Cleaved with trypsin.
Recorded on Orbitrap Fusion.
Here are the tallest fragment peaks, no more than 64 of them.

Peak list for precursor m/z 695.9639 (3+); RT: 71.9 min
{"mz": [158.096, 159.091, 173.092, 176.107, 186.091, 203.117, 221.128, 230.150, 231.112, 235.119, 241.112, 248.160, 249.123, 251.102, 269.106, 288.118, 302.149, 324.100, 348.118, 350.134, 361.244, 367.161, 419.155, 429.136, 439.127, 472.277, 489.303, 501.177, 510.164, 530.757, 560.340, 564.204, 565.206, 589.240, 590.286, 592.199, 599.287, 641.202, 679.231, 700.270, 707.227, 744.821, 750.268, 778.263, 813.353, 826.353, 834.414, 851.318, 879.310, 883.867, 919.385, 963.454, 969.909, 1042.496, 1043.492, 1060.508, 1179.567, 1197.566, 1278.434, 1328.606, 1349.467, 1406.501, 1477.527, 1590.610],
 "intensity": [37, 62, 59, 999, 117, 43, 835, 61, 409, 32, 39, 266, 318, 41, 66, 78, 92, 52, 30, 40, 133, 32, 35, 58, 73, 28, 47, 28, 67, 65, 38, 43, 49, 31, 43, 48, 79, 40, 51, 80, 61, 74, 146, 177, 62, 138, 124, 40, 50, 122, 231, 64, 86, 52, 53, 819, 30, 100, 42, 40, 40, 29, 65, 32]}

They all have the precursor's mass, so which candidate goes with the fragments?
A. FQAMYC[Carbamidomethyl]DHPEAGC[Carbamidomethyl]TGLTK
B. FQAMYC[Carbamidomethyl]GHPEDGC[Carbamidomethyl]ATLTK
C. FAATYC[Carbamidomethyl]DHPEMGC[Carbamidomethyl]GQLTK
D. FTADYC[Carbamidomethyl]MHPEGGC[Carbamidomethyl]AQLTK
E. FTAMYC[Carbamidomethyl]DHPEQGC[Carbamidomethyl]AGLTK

The peptide is FTADYC[Carbamidomethyl]MHPEGGC[Carbamidomethyl]AQLTK (D).

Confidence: secure, 99%
Ions assigned:
a2	221.128
y10	1060.508
b2-H2O	231.112
b2	249.123
y2	248.160
y16++	919.385
y14++	826.353
y3	361.244
y8	834.414
y15++	883.867
y11	1197.566
b3-H2O	302.149
y17++	969.909
y11++	599.287
internal-TAD	288.118
y13++	744.821
internal-DYC[Carbamidomethyl]	439.127
internal-ADYC[Carbamidomethyl]	510.164
internal-MH	269.106
y10++	530.757
y9	963.454
y2-H2O	230.150
internal-TA	173.092
internal-C[Carbamidomethyl]MH	429.136
y10-H2O isotope	1043.492
internal-YC[Carbamidomethyl]	324.100
y10-H2O	1042.496
internal-YC[Carbamidomethyl]MH	592.199
y4	489.303
y11-H2O++	590.286
internal-ADY	350.134
y12	1328.606
internal-MH-CO	241.112
y5	560.340
internal-HP	235.119
y4-NH3	472.277
internal-PEGGC[Carbamidomethyl]	501.177